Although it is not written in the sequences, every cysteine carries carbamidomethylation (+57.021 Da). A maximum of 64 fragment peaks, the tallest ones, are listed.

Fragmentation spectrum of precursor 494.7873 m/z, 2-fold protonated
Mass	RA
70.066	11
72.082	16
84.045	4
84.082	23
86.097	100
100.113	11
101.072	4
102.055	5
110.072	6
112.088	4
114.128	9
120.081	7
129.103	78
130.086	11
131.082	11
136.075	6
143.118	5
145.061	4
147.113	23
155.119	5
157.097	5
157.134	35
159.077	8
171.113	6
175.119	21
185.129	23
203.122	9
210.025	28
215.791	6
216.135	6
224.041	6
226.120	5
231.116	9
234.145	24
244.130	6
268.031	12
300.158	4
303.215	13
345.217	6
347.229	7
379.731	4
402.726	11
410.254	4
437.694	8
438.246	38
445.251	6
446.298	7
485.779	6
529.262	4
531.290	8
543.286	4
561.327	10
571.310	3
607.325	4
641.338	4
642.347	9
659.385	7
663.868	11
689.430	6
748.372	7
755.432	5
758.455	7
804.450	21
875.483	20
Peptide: IADKDVLSK
Probability correct: 99%
Mods: none
Monoisotopic mass: 987.5601 Da
Matched intensity: 63%
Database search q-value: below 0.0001
Precursor neutral mass: 987.560 Da
Residues whose order the peaks leave open: none
What each peak is: y1 (147.113), y2 (234.145), y3 (347.229), y4 (446.298), y5 (561.327), y6 (689.430), y6^2 (345.217), y7 (804.450), y7^2 (402.726), y8 (875.483), y8^2 (438.246), b2 (185.129), b3 (300.158), b5 (543.286), b6 (642.347), b7 (755.432), y1-H2O (129.103), y1-NH3 (130.086), y2-H2O (216.135), a2 (157.134), parent-H2O^2 (485.779), internal DK (244.130), immonium V (72.082), immonium K-NH3 (84.082), immonium L/I (86.097)

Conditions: Enzyme used for proteolysis: trypsin. Note that the data were acquired on Q Exactive HF-X with HCD fragmentation.